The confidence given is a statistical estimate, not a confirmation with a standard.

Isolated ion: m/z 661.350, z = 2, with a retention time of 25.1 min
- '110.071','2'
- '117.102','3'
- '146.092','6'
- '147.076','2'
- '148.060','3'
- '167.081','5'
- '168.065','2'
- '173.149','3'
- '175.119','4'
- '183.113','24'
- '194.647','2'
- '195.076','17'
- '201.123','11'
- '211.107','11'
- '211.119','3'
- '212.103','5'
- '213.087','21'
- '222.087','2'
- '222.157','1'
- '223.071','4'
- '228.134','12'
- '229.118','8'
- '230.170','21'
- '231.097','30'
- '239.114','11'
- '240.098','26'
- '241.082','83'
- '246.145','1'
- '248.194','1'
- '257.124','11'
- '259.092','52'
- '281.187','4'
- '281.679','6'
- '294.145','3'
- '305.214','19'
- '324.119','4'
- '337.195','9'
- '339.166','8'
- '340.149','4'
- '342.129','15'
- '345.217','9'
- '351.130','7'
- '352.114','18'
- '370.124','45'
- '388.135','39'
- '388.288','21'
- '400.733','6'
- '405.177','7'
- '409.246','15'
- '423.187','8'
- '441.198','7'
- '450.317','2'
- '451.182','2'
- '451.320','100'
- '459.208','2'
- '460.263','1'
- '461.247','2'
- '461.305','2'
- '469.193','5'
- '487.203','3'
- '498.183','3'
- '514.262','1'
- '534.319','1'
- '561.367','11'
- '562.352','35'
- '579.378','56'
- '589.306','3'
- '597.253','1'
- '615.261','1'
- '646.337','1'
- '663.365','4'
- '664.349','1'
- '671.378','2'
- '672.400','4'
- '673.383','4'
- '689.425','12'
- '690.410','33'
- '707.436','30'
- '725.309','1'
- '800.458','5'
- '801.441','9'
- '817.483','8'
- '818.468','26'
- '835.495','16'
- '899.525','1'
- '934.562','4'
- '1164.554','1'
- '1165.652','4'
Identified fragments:
- y1 +K[TMTpro], 451.32
- y2 +Q, 579.38
- y3 +Q, 707.44
- y4 +Q, 835.50
- y5 +V, 934.56
- b2 +EE, 259.09
- b3 +E, 388.14
- b4 +V, 487.20
- b5 +Q, 615.26
- y2-H2O, 561.37
- y2-NH3, 562.35
- y3-H2O, 689.43
- y3-NH3, 690.41
- y4-H2O, 817.48
- y4-NH3, 818.47
- b2-H2O, 241.08
- b3-H2O, 370.12
- b4-H2O, 469.19
- b5-H2O, 597.25
- b6-H2O, 725.31
- a2, 231.10
- a4, 459.21
- int. EV-CO, 201.12
- int. EV-H2O, 211.11
- int. VQ, 228.13
- int. EV, 229.12
- int. QQ, 257.12
- whole tag, 305.21
Likeliest peptide: EEEVQQQK[TMTpro]
Confidence: very strong
Molecular formula: C49[13C]7H93N13[15N]2O21
Theoretical neutral mass: 1320.6846 Da
Bonds covered: 6 of 7
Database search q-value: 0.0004
Precursor neutral mass: 1320.685 Da
Order not shown by the fragments: none

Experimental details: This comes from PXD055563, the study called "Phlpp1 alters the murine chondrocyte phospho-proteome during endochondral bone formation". The material is from Mus musculus. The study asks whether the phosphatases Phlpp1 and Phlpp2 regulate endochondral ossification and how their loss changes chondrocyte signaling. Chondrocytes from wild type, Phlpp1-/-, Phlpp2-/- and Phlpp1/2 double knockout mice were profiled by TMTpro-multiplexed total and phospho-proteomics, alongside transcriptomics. The proteins were cleaved with trypsin. The spectra were recorded on Orbitrap Fusion Lumos.